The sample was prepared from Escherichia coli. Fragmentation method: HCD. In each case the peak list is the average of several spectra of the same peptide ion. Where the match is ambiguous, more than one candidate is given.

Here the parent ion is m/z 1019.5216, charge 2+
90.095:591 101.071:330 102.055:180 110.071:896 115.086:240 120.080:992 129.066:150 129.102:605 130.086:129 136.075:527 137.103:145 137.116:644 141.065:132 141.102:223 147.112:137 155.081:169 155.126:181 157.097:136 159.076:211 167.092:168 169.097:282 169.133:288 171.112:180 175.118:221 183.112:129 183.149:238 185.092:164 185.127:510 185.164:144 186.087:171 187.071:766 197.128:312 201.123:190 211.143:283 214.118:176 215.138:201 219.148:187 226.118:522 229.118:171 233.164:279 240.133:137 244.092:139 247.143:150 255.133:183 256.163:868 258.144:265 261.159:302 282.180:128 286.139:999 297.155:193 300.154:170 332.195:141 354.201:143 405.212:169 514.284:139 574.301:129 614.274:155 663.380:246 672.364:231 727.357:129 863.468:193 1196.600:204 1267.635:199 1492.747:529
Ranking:
  GEVFLPQAGFEK(+8)INEDAR(+10): near certain
Calculated mass: 2037.0286 Da
Intensity explained: 37%
Source protein: DNA ligase (ligA, P15042)
Location: 172-189
Species: Escherichia coli
Fragment matches:
imm. Q	101.071
imm. E	102.055
imm. F	120.080
a2	159.076
y1	185.127
b2	187.071
y2	256.163
a3	258.144
b3	286.139
internal-PQA	297.155
y5	614.274
y6	727.357
y7	863.468
y10	1196.600
y11	1267.635
y13	1492.747